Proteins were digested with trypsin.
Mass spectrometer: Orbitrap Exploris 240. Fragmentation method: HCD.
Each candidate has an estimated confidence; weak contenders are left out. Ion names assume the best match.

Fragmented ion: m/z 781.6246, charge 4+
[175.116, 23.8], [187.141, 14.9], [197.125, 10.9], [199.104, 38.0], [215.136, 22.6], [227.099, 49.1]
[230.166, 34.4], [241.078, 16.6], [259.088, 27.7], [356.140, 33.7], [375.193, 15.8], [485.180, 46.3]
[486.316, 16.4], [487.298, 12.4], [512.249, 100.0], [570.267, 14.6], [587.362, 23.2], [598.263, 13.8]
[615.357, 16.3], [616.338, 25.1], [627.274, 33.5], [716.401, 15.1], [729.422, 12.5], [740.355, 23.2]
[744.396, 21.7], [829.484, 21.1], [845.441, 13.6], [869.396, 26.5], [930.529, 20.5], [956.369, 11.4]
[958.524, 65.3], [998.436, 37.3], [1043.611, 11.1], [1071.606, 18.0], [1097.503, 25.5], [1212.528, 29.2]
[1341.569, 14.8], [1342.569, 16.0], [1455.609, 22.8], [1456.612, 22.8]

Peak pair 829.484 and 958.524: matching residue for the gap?
The spacing of 129.040 matches glutamate (E), whose residue mass is 129.043.

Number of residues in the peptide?
Residues: 24.

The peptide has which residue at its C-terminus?
Arginine [R].

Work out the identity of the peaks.
175.116 -> y1; 187.141 -> a2; 197.125 -> b2-H2O; 199.104 -> PE-CO internal; 215.136 -> b2; 227.099 -> PE internal; 230.166 -> cleaved tag; 241.078 -> EE-H2O internal; 259.088 -> EE internal; 356.140 -> PEE internal; 375.193 -> y3; 485.180 -> PEEE internal; 486.316 -> QK[TMT6plex] internal; 487.298 -> K[TMT6plex]E internal; 512.249 -> y4; 587.362 -> TQK[TMT6plex] internal; 598.263 -> PEEEL internal; 615.357 -> QK[TMT6plex]E internal; 616.338 -> K[TMT6plex]EE internal; 627.274 -> y5; 716.401 -> TQK[TMT6plex]E internal; 729.422 -> K[TMT6plex]EEI internal; 740.355 -> y6; 744.396 -> QK[TMT6plex]EE internal; 829.484 -> b5; 869.396 -> y7; 930.529 -> a6; 958.524 -> b6; 998.436 -> y8; 1043.611 -> a7; 1071.606 -> b7; 1097.503 -> y9; 1212.528 -> y10; 1341.569 -> y11; 1342.569 -> y11 M+1; 1455.609 -> y12; 1456.612 -> y12 M+1

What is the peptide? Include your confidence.
LTQK[TMT6plex]EEIPEEELNEDVEEIDHAER
Estimated confidence: confident, 99%